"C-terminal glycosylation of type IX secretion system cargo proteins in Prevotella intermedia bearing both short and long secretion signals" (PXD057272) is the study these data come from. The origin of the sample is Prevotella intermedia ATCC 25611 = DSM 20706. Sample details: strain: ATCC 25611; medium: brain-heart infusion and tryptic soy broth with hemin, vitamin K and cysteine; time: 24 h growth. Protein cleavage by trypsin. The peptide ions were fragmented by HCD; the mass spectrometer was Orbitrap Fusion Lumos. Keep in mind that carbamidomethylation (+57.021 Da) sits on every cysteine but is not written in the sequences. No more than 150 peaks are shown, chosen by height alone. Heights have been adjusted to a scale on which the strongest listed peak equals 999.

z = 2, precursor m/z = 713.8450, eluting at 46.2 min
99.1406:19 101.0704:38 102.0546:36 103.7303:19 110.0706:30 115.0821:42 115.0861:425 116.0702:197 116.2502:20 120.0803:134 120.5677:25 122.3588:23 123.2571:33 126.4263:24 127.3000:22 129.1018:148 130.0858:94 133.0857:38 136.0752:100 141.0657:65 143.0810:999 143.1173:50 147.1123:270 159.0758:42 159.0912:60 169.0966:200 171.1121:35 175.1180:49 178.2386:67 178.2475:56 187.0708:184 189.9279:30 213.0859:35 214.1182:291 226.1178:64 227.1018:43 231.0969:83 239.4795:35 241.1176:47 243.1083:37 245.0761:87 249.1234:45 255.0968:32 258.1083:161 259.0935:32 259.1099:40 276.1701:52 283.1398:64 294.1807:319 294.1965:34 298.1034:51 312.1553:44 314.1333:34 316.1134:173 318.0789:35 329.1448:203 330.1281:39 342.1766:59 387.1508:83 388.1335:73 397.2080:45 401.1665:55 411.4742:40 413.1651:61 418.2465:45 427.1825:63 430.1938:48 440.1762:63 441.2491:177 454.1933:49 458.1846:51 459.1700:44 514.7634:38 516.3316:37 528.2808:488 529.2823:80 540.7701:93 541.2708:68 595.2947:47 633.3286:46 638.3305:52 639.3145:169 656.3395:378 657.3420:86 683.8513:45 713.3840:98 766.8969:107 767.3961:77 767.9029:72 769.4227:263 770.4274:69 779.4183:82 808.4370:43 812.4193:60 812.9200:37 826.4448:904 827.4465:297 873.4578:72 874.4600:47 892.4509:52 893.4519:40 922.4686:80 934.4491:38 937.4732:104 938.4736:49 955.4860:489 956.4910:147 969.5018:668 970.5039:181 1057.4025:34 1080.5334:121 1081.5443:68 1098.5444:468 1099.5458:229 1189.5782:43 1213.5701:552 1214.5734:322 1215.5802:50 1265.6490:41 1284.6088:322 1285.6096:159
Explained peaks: 147.1123 [y1+ +K]; 294.1807 [y2+ +F]; 441.2491 [y3+ +F]; 528.2808 [y4+ +S]; 656.3395 [y5+ +Q]; 769.4227 [y6+ +L]; 969.5018 [y8+ +EA]; 1098.5444 [y9+ +E]; 1213.5701 [y10+ +D]; 1284.6088 [y11+ +A]; 143.0810 [b2+ +AA]; 214.1182 [b3+ +A]; 329.1448 [b4+ +D]; 458.1846 [b5+ +E]; 129.1018 [y1-H2O+]; 130.0858 [y1-NH3+]; 276.1701 [y2-H2O+]; 638.3305 [y5-H2O+]; 639.3145 [y5-NH3+]; 1080.5334 [y9-H2O+]; 540.7701 [y9-H2O++]; 440.1762 [b5-H2O+]; 115.0861 [a2+]; 430.1938 [a5+]; 159.0758 [internal AD-CO]; 187.0708 [internal AD]; 231.0969 [internal EE-CO]; 245.0761 [internal DE]; 258.1083 [internal AAD]; 259.0935 [internal EE]; 298.1034 [internal ADE-H2O]; 316.1134 [internal ADE]; 330.1281 [internal EEA]; 387.1508 [internal AADE]; 101.0704 [imm. Q]; 102.0546 [imm. E]; 120.0803 [imm. F]; 259.1099 [internal AAD iso1]; 529.2823 [y4+ iso1]; 541.2708 [y9-H2O++ iso1]; 657.3420 [y5+ iso1]; 770.4274 [y6+ iso1]; 970.5039 [y8+ iso1]; 1081.5443 [y9-H2O+ iso1]; 1099.5458 [y9+ iso1]; 1214.5734 [y10+ iso1]; 1215.5802 [y10+ iso2]; 1285.6096 [y11+ iso1]
ID: AAADEEALQSFFK (99%)
Mods: none; Chemical formula: C64H95N15O22; Monoisotopic mass: 1425.6776 Da; Precursor mass error: -1.5 ppm; Matched intensity: 63%; Cleavages seen: 10 of 12; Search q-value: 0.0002; Taxon: Prevotella intermedia; Order not shown by the fragments: E6-A7